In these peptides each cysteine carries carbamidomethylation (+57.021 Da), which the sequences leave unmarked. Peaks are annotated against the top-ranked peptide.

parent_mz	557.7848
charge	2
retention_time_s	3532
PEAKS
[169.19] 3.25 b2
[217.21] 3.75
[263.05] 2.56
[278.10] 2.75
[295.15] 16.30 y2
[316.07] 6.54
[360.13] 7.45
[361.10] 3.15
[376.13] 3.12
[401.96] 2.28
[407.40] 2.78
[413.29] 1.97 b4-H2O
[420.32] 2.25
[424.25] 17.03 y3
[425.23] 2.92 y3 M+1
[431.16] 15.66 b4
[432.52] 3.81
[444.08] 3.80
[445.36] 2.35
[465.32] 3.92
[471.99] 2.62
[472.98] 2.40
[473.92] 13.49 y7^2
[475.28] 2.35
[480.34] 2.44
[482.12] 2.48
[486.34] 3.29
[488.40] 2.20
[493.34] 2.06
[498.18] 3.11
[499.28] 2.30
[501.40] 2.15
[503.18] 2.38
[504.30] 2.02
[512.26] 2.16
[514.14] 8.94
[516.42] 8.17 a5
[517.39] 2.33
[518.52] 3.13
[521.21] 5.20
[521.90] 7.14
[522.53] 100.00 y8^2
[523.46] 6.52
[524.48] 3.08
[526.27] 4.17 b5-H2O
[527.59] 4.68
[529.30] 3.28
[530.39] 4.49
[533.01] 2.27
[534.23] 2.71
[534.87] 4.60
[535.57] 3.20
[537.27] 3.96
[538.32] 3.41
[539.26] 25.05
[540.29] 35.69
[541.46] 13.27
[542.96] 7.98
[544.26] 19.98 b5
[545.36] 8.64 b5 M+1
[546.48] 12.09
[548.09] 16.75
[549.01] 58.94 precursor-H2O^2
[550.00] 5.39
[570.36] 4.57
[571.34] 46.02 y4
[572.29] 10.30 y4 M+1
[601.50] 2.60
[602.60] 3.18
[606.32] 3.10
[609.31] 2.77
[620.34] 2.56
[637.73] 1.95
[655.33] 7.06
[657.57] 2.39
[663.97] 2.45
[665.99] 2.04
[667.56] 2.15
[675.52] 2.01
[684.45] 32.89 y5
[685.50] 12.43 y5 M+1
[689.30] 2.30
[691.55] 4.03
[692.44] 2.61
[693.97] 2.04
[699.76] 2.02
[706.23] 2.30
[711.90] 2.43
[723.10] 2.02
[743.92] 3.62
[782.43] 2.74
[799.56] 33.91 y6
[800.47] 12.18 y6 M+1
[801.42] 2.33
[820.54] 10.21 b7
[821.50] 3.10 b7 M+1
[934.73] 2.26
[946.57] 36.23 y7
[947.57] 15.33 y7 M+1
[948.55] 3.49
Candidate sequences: {"APFDLFENR(+6)": "99%"}
Mods: a heavy SILAC label on R9
Mass error: +0.0 ppm
Protein: Heat shock protein HSP 90-alpha (HSP90AA1, P07900)
Location: 347-355
Protein's organism: Homo sapiens
Measured neutral mass: 1113.555 Da
Residues the ladder does not order: N8-R9

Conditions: Taxonomy: Homo sapiens. The sample was digested using trypsin. Acquired on LTQ Orbitrap Elite with CID. MS2 resolution: low (0.5 m/z tolerance).